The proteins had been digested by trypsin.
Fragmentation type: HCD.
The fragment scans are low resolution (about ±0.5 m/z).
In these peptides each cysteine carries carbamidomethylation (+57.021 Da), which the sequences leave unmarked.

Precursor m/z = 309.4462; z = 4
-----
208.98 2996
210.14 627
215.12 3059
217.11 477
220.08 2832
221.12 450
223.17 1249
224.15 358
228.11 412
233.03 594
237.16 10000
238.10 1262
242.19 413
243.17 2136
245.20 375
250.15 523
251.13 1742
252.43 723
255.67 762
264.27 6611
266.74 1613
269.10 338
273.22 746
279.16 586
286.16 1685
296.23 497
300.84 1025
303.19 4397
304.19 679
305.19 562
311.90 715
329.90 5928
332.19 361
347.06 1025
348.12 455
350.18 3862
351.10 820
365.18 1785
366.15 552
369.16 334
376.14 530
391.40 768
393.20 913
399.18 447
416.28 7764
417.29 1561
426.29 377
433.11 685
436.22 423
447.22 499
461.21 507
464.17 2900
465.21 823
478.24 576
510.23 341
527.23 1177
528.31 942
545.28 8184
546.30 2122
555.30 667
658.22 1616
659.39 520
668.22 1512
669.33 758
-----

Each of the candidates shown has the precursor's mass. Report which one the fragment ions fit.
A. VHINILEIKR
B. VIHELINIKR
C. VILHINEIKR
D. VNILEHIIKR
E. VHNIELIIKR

Best fit: A

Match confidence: secure, 99%
Peak assignments: 237.16 is b2 | 286.16 is y2-NH3 | 303.19 is y2 | 329.90 is y5 2+ | 332.19 is b3-H2O | 350.18 is b3 | 351.10 is b3 13C | 416.28 is y3 | 417.29 is y3 13C | 447.22 is b4-NH3 | 464.17 is b4 | 465.21 is b4 13C | 545.28 is y4 | 546.30 is y4 13C